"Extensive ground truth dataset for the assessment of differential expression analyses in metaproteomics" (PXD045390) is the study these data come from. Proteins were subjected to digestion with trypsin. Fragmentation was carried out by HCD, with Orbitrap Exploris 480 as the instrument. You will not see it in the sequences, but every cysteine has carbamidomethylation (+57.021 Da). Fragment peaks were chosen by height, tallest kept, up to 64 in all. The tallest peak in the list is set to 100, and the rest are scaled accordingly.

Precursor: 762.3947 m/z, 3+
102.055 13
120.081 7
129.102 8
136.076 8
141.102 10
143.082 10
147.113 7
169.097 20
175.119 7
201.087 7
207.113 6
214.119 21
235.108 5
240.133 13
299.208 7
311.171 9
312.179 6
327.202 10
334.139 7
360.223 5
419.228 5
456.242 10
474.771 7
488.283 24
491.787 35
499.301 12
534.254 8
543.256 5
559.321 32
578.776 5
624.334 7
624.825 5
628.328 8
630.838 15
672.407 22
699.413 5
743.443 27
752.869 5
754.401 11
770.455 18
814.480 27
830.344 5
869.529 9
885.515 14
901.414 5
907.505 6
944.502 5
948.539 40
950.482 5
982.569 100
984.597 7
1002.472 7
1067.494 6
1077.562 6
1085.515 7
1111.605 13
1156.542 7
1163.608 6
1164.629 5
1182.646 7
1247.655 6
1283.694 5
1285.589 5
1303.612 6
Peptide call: AAALETASADTTAEPAAALAGAGGVK (confidence 0.99)
Modifications: none; Error: +3.3 ppm; Explained intensity: 67%; Bond coverage: 18 of 25; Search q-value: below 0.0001; Taxon: Rhizobium johnstonii; Residues the ladder does not order: T6-A7, S8-D10, G21-A22, G23-V25
Peak assignments:
ion	m/z
immonium E	102.055
y(1)-H2O+	129.102
internal PA-CO	141.102
b(2)+	143.082
y(1)+	147.113
internal PA	169.097
internal AE	201.087
b(3)+	214.119
internal PAA	240.133
a(4)+	299.208
internal PAAA	311.171
b(4)+	327.202
y(4)+	360.223
b(5)+	456.242
y(6)+	488.283
y(12)++	491.787
y(7)+	559.321
b(7)+	628.328
y(8)+	672.407
y(9)+	743.443
y(10)+	814.480
y(11)+	885.515
b(10)+	901.414
y(12)+	982.569
b(11)+	1002.472
b(12)-H2O+	1085.515
y(13)+	1111.605
b(13)-H2O+	1156.542
y(14)-H2O+	1164.629
y(14)+	1182.646
y(15)+	1283.694
b(14)-H2O+	1285.589
b(14)+	1303.612